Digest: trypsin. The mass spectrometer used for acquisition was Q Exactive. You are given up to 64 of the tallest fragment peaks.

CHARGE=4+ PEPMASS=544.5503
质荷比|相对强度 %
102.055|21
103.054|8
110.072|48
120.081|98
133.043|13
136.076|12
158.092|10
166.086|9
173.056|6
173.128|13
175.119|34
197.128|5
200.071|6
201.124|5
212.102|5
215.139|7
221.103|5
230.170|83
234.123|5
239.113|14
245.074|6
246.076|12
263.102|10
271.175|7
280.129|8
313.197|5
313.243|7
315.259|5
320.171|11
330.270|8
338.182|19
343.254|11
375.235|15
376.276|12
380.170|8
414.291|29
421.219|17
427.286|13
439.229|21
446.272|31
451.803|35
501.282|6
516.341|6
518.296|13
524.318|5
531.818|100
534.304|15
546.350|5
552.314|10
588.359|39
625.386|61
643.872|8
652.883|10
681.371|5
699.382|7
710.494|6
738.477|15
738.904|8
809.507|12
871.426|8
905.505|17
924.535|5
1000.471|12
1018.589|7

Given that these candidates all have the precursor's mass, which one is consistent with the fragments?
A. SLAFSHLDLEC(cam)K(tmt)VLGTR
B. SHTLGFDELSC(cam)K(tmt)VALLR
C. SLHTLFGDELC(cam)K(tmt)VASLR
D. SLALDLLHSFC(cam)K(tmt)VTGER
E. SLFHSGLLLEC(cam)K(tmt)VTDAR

(C)

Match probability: 99%
Fragment assignments: 175.119 y1, 375.235 y3, 446.272 y4, 451.803 y6 2+, 531.818 y7 2+, 588.359 y8 2+, 652.883 y9 2+, 738.904 y11 2+, 201.124 b2, 338.182 b3, 439.229 b4, 552.314 b5, 699.382 b6, 871.426 b8, 1000.471 b9, 158.092 y1-NH3, 271.175 y2-NH3, 643.872 y9-H2O 2+, 320.171 b3-H2O, 421.219 b4-H2O, 534.304 b5-H2O, 681.371 b6-H2O, 173.128 a2, 524.318 a5, 173.056 internal GD, 197.128 internal TL-H2O, 215.139 internal TL, 221.103 internal HT-H2O, 239.113 internal HT, 518.296 internal C(cam)K(tmt), 102.055 imm(E), 110.072 imm(H), 120.081 imm(F), 133.043 imm(C(cam)), 230.170 intact tag